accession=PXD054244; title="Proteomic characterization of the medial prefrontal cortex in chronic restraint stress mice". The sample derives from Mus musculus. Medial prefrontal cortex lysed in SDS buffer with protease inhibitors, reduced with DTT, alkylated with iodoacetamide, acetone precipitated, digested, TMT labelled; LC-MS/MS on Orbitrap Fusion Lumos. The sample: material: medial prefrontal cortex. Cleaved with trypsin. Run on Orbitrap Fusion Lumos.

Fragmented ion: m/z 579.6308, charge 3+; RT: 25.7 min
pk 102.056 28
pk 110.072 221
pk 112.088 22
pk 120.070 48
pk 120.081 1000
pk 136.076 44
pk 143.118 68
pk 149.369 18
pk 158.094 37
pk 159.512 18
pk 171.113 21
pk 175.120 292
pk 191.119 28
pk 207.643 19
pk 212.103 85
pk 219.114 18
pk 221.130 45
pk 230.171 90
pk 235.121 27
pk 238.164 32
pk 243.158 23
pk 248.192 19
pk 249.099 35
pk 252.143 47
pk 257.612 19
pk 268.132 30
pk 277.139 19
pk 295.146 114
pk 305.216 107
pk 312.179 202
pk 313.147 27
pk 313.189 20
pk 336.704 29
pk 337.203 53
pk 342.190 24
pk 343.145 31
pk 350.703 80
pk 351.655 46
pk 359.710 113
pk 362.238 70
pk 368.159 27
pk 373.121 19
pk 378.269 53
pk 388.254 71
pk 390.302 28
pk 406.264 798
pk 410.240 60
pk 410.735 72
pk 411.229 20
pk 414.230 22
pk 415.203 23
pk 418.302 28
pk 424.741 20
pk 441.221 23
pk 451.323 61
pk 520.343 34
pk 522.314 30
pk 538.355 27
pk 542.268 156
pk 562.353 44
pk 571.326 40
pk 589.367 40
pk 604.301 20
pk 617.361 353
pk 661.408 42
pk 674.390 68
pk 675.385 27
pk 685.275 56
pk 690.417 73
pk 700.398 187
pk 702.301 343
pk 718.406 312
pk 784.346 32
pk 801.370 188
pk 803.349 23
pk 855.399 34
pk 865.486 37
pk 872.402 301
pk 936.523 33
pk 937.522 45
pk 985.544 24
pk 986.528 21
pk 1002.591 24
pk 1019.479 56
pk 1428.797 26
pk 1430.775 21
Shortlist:
* [TMTpro]-TPNTFAVC[Carbamidomethyl]TEHR (prob. 0.99)
Elemental formula: C68[13C]7H118N20[15N]2O23S; Precursor mass error: +4.0 ppm; Explained intensity: 72%; Bonds covered: 10 of 11; Protein match: Kinesin-like protein KIF1A (Kif1a, P33173)
Peak assignments: imm. E at 102.056, imm. H at 110.072, imm. R-NH3 at 112.088, imm. F at 120.081, int. AV-CO at 143.118, y1-NH3 at 158.094, int. AV at 171.113, y1 at 175.120, int. FA-CO at 191.119, int. PN at 212.103, int. FA at 219.114, tag ion at 305.216, y2 at 312.179, y5-NH3^2+ at 343.145, y5^2+ at 351.655, int. TEH at 368.159, a1 at 378.269, b1 at 406.264, y3 at 441.221, y4 at 542.268, a3 at 589.367, b3 at 617.361, y5-NH3 at 685.275, a4 at 690.417, b4-H2O at 700.398, y5 at 702.301, b4 at 718.406, y6-NH3 at 784.346, y6 at 801.370, b5 at 865.486, y7 at 872.402, b6 at 936.523, y8 at 1019.479